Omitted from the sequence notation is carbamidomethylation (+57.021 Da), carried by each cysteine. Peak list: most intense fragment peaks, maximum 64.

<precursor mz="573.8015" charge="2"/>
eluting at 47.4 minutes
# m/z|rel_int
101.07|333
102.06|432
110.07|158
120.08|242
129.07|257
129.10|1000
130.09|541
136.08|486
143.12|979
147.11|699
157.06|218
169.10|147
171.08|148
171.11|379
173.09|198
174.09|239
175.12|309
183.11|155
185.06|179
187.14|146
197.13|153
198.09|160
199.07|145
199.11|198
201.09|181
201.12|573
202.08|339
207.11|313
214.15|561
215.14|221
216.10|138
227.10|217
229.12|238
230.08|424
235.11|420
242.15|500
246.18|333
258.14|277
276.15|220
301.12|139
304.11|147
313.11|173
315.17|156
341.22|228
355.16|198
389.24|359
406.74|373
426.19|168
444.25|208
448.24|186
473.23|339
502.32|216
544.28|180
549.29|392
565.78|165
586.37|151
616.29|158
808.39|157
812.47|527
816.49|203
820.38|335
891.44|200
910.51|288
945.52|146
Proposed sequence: NSENSLILEK, 0.99
Formula: C48H83N13O19 | Matched intensity: 27% | Bonds covered: 6 of 9 | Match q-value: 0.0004 | Protein match: NAD-dependent epimerase/dehydratase domain-containing protein (D9Q98_001583, A0A9D4TW07) | Position in protein: 311-320 | Taxon: Chlorella vulgaris | Neutral mass: 1145.588 Da | Order taken from the database: N1-S2, N4-L6
Peaks accounted for: 147.11 y1 | 276.15 y2 | 389.24 y3 | 502.32 y4 | 816.49 y7 | 945.52 y8 | 202.08 b2 | 129.10 y1-H2O | 130.09 y1-NH3 | 258.14 y2-H2O | 185.06 b2-NH3 | 313.11 b3-H2O | 174.09 a2 | 102.06 E immonium

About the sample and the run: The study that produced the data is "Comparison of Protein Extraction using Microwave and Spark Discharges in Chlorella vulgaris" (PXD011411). Organism: Chlorella vulgaris. Sample conditions: material: whole cells; treatment: spark discharge; extract: pellet; time: directly processed. Protein cleavage by trypsin. Acquisition details: instrument Q Exactive, fragmentation HCD.